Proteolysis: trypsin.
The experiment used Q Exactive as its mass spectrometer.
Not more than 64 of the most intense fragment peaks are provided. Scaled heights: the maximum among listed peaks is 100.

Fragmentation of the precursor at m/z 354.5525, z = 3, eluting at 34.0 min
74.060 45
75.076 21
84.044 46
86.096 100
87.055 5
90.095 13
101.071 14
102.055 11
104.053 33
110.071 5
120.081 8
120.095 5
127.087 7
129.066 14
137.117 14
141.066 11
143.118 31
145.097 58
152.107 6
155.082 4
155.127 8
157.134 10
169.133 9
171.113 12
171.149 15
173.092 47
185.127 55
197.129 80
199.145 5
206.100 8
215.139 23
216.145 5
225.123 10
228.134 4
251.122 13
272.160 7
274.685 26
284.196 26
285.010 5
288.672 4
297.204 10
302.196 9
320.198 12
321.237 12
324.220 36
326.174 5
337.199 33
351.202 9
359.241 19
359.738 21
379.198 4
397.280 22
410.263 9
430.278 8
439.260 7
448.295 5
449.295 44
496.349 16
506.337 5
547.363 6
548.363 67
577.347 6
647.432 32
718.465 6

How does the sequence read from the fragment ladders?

The 3+ precursor at m/z 354.5525 corresponds to a neutral mass of 1060.636 Da.

y series read C-terminus first; origin at water plus a proton (19.018):
y1 185.127: +166.109 = R(+10.01)
y2 321.237: +136.110 = K(+8.01)
y3 449.295: +128.058 = Q
y4 548.363: +99.068 = V
y5 647.432: +99.069 = V
y6 718.465: +71.033 = A
Remainder from the last y ion to MH+: 343.18 = a gap (residues unknown)

Putting the steps together: (343.18 Da)AVVQK(+8)R(+10). This is not a full sequence.

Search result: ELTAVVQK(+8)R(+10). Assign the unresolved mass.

- ELT: calculated 343.174, observed 343.18
The peptide's calculated mass is 1060.636 Da.

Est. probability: 0.99
Assigned peaks: 185.127: y1 | 321.237: y2 | 449.295: y3 | 548.363: y4 | 274.685: y4(2+) | 647.432: y5 | 324.220: y5(2+) | 718.465: y6 | 359.738: y6(2+) | 410.263: y7(2+) | 225.123: b2-H2O | 326.174: b3-H2O | 102.055: a1 | 215.139: a2 | 272.160: internal TAV | 74.060: immonium T | 84.044: immonium E-H2O | 86.096: immonium L/I | 101.071: immonium Q | 216.145: a2 iso1